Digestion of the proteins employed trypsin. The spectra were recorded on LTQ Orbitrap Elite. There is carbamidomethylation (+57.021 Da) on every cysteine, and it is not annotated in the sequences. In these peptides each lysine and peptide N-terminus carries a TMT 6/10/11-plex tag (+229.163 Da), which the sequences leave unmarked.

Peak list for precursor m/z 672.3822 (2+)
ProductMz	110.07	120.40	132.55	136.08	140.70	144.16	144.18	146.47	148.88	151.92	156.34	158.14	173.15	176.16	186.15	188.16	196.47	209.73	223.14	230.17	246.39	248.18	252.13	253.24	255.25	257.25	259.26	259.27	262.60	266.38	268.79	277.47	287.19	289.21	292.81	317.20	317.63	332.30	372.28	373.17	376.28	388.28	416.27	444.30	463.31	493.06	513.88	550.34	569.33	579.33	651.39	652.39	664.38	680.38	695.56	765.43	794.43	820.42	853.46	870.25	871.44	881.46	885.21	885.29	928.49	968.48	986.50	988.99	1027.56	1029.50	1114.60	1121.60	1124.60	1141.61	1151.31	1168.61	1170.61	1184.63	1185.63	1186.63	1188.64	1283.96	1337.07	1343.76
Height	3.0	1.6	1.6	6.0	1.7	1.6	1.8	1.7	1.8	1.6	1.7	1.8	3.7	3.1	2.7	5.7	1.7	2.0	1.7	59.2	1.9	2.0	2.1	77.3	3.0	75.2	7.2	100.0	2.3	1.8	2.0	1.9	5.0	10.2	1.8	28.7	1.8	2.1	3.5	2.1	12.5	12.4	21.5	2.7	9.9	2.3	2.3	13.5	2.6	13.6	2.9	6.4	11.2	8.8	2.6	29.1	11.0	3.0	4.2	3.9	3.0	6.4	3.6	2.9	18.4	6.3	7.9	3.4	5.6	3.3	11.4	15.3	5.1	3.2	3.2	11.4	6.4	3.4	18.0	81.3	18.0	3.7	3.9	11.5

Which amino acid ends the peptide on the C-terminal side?
K, that is, lysine.

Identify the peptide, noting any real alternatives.
SVYTNSSK
Estimated confidence: firm
Close rivals: -

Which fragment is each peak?
376.28 y1 +K, 463.31 y2 +S, 550.34 y3 +S, 664.38 y4 +N, 765.43 y5 +T, 928.49 y6 +Y, 1027.56 y7 +V, 317.20 b1 +S, 416.27 b2 +V, 579.33 b3 +Y, 680.38 b4 +T, 794.43 b5 +N, 881.46 b6 +S, 968.48 b7 +S, 289.21 a1, 388.28 a2, 652.39 a4, 853.46 a6, 1343.76 precursor, 136.08 Y immonium, 230.17 tag ion

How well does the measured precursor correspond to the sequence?
We calculate m/z 672.3822, so the error is 0.0 ppm.

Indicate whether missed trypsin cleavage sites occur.
No missed cleavages.